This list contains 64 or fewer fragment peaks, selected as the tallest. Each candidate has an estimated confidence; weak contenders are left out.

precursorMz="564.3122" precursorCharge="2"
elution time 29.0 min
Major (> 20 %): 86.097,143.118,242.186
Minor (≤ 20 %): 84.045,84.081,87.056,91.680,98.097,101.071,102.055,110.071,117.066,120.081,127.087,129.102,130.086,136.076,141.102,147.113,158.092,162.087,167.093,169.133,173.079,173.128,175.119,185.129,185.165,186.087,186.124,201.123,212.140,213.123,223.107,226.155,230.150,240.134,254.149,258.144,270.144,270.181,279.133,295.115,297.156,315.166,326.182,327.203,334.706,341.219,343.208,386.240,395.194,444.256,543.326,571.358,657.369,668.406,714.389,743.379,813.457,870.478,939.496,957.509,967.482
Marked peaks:
* 175.119 = y1 +R
* 343.208 = y3 +PA
* 444.256 = y4 +T
* 543.326 = y5 +V
* 657.369 = y6 +N
* 714.389 = y7 +G
* 813.457 = y8 +V
* 870.478 = y9 +G
* 957.509 = y10 +S
* 258.144 = b2 +(+57.02)-IS
* 315.166 = b3 +G
* 158.092 = y1-NH3
* 326.182 = y3-NH3
* 939.496 = y10-H2O
* 240.134 = b2-H2O
* 297.156 = b3-H2O
* 143.118 = a1
* 230.150 = a2
* 173.128 = internal VT-CO
* 201.123 = internal VT
* 270.144 = internal TPA
* 86.097 = imm. L/I
* 87.056 = imm. N
Interpretation: (+57.02)-ISGVGNVTPAR, probability 0.85
Mods: carbamidomethylation on the N-terminus | Monoisotopic mass: 1126.6095 Da | Error: +0.3 ppm | Bonds covered: 9 of 10 | Measured neutral mass: 1126.610 Da | Order taken from the database: P9-A10

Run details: The sample: genotype: wild type; material: lung. Proteins were subjected to digestion with trypsin. The fragmentation method was HCD.